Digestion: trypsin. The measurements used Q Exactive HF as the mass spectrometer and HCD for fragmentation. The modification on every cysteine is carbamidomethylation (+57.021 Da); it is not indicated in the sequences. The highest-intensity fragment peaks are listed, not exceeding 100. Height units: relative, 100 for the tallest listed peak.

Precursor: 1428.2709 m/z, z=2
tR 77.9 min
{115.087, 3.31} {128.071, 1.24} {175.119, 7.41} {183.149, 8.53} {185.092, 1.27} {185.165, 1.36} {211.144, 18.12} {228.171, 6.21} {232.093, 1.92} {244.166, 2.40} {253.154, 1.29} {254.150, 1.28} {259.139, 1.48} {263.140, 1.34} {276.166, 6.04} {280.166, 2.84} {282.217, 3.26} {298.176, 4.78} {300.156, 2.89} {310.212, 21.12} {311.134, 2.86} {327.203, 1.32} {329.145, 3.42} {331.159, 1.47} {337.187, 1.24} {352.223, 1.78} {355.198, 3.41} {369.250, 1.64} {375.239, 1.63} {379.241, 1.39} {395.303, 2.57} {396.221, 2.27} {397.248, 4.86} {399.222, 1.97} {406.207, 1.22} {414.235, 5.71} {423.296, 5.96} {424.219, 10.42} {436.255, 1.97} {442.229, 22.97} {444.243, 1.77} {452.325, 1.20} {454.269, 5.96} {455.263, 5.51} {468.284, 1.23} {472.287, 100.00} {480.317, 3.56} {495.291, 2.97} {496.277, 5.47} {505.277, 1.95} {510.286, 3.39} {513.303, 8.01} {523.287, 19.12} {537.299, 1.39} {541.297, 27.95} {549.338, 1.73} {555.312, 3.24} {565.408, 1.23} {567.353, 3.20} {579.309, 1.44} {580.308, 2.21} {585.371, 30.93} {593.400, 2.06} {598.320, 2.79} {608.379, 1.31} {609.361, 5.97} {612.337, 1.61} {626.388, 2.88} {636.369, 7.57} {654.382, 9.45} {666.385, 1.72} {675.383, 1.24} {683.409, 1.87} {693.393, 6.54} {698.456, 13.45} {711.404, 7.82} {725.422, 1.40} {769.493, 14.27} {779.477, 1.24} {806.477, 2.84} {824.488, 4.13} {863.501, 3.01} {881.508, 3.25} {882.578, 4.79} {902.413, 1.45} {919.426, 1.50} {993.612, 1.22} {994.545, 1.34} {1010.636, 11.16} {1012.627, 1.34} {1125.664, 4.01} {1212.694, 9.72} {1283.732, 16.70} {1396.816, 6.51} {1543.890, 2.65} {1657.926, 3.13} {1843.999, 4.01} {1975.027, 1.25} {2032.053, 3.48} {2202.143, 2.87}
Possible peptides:
1. SGSPLVIGLGMGENFIASDQLALLPVTR | 99%
PTMs: none
Molecular formula: C127H211N33O39S
Precursor error: +0.3 ppm
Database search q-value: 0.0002
Observed mass: 2854.527 Da
Residues whose order the peaks leave open: S1-S3, G12-E13
Explained peaks:
  472.287 y4
  585.371 y5
  541.297 b6
  442.229 b5
  310.212 int PLV
  523.287 b6-H2O
  211.144 int PL
  1283.732 y12
  769.493 y7
  698.456 y6
  1010.636 y9
  424.219 b5-H2O
  1212.694 y11
  654.382 b7
  183.149 int PL-CO
  513.303 a6
  711.404 b8
  636.369 b7-H2O
  175.119 y1
  693.393 b8-H2O
  1396.816 y13
  276.166 y2
  423.296 int PLVI
  414.235 a5
  455.263 y4-NH3
  882.578 y8
  298.176 int SPL
  824.488 b9
  1843.999 y17
  1125.664 y10
  480.317 int PLVIG
  2032.053 y19
  329.145 b4
  355.198 int GSPL
  881.508 b10
  1657.926 y15
  863.501 b10-H2O
  626.388 a7
  2202.143 y21
  311.134 b4-H2O
  280.166 int SPL-H2O
  806.477 b9-H2O
  1543.890 y14
  593.400 int PLVIGL
  232.093 b3
  683.409 a8
  375.239 y3
  259.139 y2-NH3
  994.545 b11-H2O
  185.092 int SP
  1975.027 y18
  993.612 y9-NH3